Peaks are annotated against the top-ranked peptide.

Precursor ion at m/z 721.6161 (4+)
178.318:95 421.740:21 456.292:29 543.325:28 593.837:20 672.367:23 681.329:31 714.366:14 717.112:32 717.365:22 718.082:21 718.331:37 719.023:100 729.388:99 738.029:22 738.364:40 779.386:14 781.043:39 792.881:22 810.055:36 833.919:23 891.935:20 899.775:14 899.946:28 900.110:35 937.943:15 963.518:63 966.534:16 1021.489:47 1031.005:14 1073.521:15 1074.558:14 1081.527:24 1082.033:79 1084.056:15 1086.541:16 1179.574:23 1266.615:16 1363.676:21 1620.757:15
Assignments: 421.74 = y8 2+; 456.29 = y4; 543.33 = y5; 672.37 = y6; 681.33 = b19 3+; 717.11 = parent-H2O 4+; 717.37 = parent-NH3 4+; 719.02 = b20 3+; 729.39 = y7; 738.03 = b21 3+; 738.36 = b21 3+ 13C; 781.04 = b22 3+; 810.06 = b23 3+; 833.92 = z16 2+; 899.78 = z25 3+; 900.11 = z25 3+ 13C; 937.94 = c17 2+; 966.53 = c9; 1021.49 = b19 2+; 1086.54 = c20 2+; 1179.57 = c22 2+; 1363.68 = c26 2+
Proposed peptide: IGEQLSALHHDHAEGFDALLGESPAIR
Match confidence: 0.90
Elemental formula: C126H195N37O41 | Theoretical neutral mass: 2882.4311 Da | Intensity explained: 58% | Bond coverage: 10 of 26 | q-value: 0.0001 | Order not fixed by the main ion series: I1-G2, E3-H9, H10-D11, H12-D17, A18-L19, P24-I26

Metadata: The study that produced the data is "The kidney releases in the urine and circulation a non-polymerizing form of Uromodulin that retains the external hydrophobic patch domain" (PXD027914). Sample details: organism: Homo sapiens; method: Orbitrap Fusion Lumos, trypsin digest, EThcD. The digestion used trypsin. Ion dissociation was performed by EThcD.